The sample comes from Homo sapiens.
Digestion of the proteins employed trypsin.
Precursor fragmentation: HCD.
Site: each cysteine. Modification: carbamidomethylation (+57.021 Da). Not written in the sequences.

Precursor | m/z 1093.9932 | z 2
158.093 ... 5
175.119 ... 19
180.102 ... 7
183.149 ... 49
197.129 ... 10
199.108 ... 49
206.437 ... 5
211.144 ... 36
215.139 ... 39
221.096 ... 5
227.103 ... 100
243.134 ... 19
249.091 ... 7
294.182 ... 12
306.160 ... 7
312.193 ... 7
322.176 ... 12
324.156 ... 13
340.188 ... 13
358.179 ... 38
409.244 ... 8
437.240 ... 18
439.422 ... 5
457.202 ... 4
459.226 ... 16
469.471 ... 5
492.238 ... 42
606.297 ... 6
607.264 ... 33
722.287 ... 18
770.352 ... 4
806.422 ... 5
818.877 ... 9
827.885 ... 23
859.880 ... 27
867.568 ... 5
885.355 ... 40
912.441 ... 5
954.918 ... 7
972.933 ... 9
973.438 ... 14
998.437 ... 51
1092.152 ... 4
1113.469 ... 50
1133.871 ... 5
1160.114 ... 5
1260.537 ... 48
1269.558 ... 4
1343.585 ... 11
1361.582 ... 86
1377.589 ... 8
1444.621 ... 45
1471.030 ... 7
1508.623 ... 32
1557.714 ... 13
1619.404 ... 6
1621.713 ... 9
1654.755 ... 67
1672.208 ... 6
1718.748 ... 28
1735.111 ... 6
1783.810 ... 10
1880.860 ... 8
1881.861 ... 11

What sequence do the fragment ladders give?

A precursor at m/z 1093.9932 with charge 2+ means a neutral mass of 2185.972 Da.

Take water plus a proton (19.018) as the start and read the y series from the C-terminus:
y1 175.119: +156.101 = R
y2 306.160: +131.041 = M
y3 492.238: +186.078 = W
y4 607.264: +115.026 = D
y5 722.287: +115.023 = D
y6 885.355: +163.068 = Y
y7 998.437: +113.082 = L/I
y8 1113.469: +115.032 = D
y9 1260.537: +147.068 = F
y10 1361.582: +101.045 = T
y11 1508.623: +147.041 = M(+15.99)
y12 1621.713: +113.090 = L/I
y13 1718.748: +97.035 = P
Delta mass, final y ion to intact peptide (MH+): 468.23 = an unassigned stretch

b series, reading in from the N-terminus, initial value a proton (1.007):
b2 243.134: +242.127 = possibly E + L/I, or K + N
b3 340.188: +97.054 = P

Given the precursor mass, the b ion at 340.188 and the y ion at 1718.748 break bonds that are 129.05 apart: E

The steps fix [242.127 Da]PEPLM(+15.99)TFDLYDDWMR, where a mass stands for residues that they leave open. L = Leu or Ile.

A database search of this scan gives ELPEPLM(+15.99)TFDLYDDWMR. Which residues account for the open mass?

Gap 242.127 -> EL (242.127)
Its calculated mass is 2185.970 Da, and the precursor gives 2185.972.

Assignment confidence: 99%
Peak annotations:
- int PE, 227.103
- y10, 1361.582
- y13-CH4SO, 1654.755
- y7, 998.437
- y8, 1113.469
- int LP-CO, 183.149
- int PE-CO, 199.108
- y9, 1260.537
- y11-CH4SO, 1444.621
- y3, 492.238
- y6, 885.355
- a2, 215.139
- int PLM(+15.99), 358.179
- int LP, 211.144
- y4, 607.264
- y11, 1508.623
- y13, 1718.748
- y13++, 859.880
- y13-CH4SO++, 827.885
- b2, 243.134
- y1, 175.119
- int LPEP, 437.240
- y5, 722.287
- int PLM(+15.99)T, 459.226
- y15++ M+1, 973.438
- int PEP, 324.156
- y12-CH4SO, 1557.714
- b3, 340.188
- b3-H2O, 322.176
- y15-CH4SO M+1, 1881.861
- y10-H2O, 1343.585
- y14-CH4SO, 1783.810
- y12, 1621.713
- y15++, 972.933
- y15-CH4SO, 1880.860
- int M(+15.99)T, 249.091
- y2, 306.160
- a3, 312.193
- int PLM(+15.99)TF, 606.297
- int M(+15.99)T-CO, 221.096
- y1-NH3, 158.093